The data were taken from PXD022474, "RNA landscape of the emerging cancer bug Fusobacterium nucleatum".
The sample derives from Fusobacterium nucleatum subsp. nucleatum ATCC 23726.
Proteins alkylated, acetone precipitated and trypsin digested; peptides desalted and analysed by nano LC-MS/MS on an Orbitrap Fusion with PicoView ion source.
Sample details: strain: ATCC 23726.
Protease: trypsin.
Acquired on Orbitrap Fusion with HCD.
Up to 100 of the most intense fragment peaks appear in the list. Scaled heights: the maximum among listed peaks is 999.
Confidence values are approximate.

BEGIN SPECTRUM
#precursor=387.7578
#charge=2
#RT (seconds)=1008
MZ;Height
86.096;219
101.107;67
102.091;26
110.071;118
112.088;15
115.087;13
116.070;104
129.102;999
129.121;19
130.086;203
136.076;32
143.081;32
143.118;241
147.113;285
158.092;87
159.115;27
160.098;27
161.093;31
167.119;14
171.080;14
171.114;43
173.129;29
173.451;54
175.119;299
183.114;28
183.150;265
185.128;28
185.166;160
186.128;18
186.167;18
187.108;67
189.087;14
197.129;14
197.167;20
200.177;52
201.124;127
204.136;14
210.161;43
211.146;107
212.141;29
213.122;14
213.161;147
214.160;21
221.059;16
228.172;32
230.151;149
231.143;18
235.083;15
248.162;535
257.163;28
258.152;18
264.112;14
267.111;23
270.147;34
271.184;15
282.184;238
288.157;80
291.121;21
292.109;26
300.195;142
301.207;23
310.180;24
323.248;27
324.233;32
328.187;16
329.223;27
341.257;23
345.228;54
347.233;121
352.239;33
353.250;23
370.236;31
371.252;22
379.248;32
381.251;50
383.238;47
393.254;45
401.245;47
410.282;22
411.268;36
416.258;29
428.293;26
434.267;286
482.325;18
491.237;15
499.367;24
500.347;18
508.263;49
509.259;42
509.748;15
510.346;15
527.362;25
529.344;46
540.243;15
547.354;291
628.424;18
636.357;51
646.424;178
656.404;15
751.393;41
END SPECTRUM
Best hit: KVISVTK (very high)
Precursor error: -0.1 ppm; Cleavages seen: 6 of 6; Measured neutral mass: 773.501 Da; Order taken from the database: none
Peak labels:
  86.096 imm. L/I
  101.107 a1
  129.102 y1-H2O
  130.086 y1-NH3
  147.113 y1
  200.177 a2
  210.161 b2-H2O
  211.146 b2-NH3
  228.172 b2
  230.151 y2-H2O
  248.162 y2
  270.147 internal-SVT-H2O
  282.184 internal-VIS-H2O
  288.157 internal-SVT
  300.195 internal-VIS
  323.248 b3-H2O
  324.233 b3-NH3
  329.223 y3-H2O
  341.257 b3
  347.233 y3
  379.248 p-NH3++
  401.245 internal-ISVT
  410.282 b4-H2O
  411.268 b4-NH3
  416.258 y4-H2O
  428.293 b4
  434.267 y4
  499.367 a5
  527.362 b5
  529.344 y5-H2O
  547.354 y5
  646.424 y6